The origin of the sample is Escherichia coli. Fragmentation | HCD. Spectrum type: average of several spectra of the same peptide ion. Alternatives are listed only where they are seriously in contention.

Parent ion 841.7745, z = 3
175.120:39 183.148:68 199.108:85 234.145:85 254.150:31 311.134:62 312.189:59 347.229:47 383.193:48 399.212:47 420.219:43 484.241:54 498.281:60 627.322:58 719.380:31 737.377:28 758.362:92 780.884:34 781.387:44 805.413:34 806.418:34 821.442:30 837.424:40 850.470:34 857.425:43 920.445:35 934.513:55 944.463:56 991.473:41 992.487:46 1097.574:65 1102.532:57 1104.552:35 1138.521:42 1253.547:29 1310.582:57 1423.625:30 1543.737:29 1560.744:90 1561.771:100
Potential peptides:
1. TPIGDGPVLLPDNHYLSTQSALSK (good, 90%)
PTMs: none
Chemical formula: C112H179N29O37
Matched intensity: 50%
Bond coverage: 11 of 23
Order taken from the database: T1-P2, G4-D5, G6-V8, P11-H14, S17-A21, S23-K24
Annotated peaks: 234.145: y2, 347.229: y3, 821.442: y8, 934.513: y9, 1097.574: y10, 1560.744: y14, 780.884: y14^2+, 837.424: y15^2+, 199.108: b2, 312.189: b3, 484.241: b5, 737.377: b8, 850.470: b9, 1543.737: y14-NH3, 719.380: b8-H2O, 254.150: int. GPV, 383.193: int. PIGD, 781.387: y14^2+ isotope, 1561.771: y14 isotope